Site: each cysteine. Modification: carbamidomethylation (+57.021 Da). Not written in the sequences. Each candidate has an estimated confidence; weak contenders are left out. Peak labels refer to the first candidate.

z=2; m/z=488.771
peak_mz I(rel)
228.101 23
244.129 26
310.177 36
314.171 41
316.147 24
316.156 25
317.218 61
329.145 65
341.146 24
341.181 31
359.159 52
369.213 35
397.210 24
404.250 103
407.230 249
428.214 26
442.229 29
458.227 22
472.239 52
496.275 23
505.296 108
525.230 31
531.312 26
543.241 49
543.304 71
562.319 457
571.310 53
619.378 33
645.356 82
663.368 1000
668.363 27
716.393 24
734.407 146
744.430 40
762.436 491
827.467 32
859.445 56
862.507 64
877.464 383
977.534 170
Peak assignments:
ion	m/z
y3+	317.22
y4+	404.25
y5+	505.30
y6+	562.32
y7+	663.37
y8+	762.44
y9+	877.46
b3+	314.17
b5+	472.24
y7-H2O+	645.36
y8-H2O+	744.43
y9-H2O+	859.45
b4-H2O+	397.21
int. DVT	316.15
What it could be:
1. VDVTGTSIGK (99%)
PTMs: none
Theoretical neutral mass: 975.5237 Da
Intensity explained: 68%
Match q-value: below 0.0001
Source protein: Large ribosomal subunit protein uL3 (rplC, Q57CQ8)
Protein's organism: Brucella abortus
Order taken from the database: I8-K10
Likely also present: DKDLVPYK (2+), giving b2+ 244.13, y2+ 310.18, y3+ 407.23, b5+ 571.31, y5+ 619.38, b6+ 668.36, y6+ 734.41, y7+ 862.51

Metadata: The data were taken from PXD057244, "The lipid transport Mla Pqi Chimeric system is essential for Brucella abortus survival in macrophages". Source organism: Brucella abortus. Sample conditions: material: cell lysate; extract: Strep-tag affinity pull-down of MpcA (MagStrep XT beads). Proteins were proteolysed with trypsin. Spectra from timsTOF Pro.